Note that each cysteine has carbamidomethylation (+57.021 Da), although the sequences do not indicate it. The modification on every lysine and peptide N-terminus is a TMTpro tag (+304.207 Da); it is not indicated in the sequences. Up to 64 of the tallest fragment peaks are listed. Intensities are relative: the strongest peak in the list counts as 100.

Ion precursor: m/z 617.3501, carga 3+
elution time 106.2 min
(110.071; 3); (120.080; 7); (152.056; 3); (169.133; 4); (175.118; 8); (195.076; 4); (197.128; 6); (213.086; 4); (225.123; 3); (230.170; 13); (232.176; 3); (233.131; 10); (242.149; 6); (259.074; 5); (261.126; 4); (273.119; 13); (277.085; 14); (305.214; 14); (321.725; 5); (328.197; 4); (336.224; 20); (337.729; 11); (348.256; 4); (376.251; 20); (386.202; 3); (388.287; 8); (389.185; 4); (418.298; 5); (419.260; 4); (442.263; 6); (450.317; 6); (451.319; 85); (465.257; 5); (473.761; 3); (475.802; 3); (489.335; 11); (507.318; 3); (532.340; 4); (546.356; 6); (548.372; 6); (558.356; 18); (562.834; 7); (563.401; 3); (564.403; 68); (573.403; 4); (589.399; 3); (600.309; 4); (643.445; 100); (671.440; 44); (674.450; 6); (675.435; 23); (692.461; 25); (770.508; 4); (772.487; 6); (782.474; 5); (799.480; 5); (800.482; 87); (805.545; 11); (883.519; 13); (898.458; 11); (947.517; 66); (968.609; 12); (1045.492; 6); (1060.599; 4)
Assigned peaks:
451.319: y1
564.403: y2
692.461: y3
805.545: y4
376.251: b1
489.335: b2
898.458: b5
1045.492: b6
674.450: y3-H2O
675.435: y3-NH3
558.356: b3-H3PO4
671.440: b4-H3PO4
800.482: b5-H3PO4
947.517: b6-H3PO4
1060.599: b7-H3PO4
348.256: a1
233.131: internal M(+15.99)I-CO
242.149: internal IQ
259.074: internal EM(+15.99)-H2O
261.126: internal M(+15.99)I
277.085: internal EM(+15.99)
389.185: internal M(+15.99)IQ
305.214: whole tag
Plausible peptides:
#1 ALS(+79.97)LEM(+15.99)IQLK (confidence 99%)
PTMs: phosphorylation on S3 and oxidation on M6
Theoretical neutral mass: 1849.0281 Da
Error: +0.2 ppm
Matched intensity: 62%
Bond coverage: 7 of 9
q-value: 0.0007
Taxon: Mus musculus
Residues whose order the peaks leave open: S3-E5

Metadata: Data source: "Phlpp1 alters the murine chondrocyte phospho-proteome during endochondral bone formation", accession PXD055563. Organism(s): Mus musculus. Recorded for this sample: material: chondrocytes; extract: phosphopeptide enriched (Fe-NTA); fraction: 08. enzyme=trypsin. The experiment used Orbitrap Fusion Lumos as its mass spectrometer.